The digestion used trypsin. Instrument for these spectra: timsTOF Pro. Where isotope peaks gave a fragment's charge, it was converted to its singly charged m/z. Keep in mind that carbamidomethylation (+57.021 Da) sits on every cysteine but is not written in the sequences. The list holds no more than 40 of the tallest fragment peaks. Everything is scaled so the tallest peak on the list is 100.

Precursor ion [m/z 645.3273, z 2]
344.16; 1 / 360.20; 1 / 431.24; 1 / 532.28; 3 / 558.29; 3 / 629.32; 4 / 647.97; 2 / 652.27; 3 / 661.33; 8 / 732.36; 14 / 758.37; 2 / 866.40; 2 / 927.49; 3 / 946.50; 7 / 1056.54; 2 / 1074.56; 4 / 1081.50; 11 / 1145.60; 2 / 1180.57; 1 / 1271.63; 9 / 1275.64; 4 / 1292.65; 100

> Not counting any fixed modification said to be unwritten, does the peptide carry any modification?
Yes, namely hydroxyisobutyrylation on K5.

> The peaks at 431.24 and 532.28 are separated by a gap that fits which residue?
The distance between the peaks is 101.04, which fits the residue mass of threonine (T), 101.05.

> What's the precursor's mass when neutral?
It is 1288.640 Da, since (m/z − 1.00728) × 2 gives that value.

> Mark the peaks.
y3 +ANR 360.20; y4 +A 431.24; y5 +T 532.28; y6 +E 661.33; y7 +A 732.36; y8 +K[hydroxyisobutyryl] 946.50; y9 +Q 1074.56; y10 +A 1145.60; b4 344.16; b5 +K[hydroxyisobutyryl] 558.29; b6 +A 629.32; b7 +E 758.37; y9-H2O 1056.54

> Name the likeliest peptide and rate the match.
SGAQK[hydroxyisobutyryl]AETAANR
Probability correct: 90%

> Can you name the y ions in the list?
y3, y4, y5, y6, y7, y8, y9 and y10.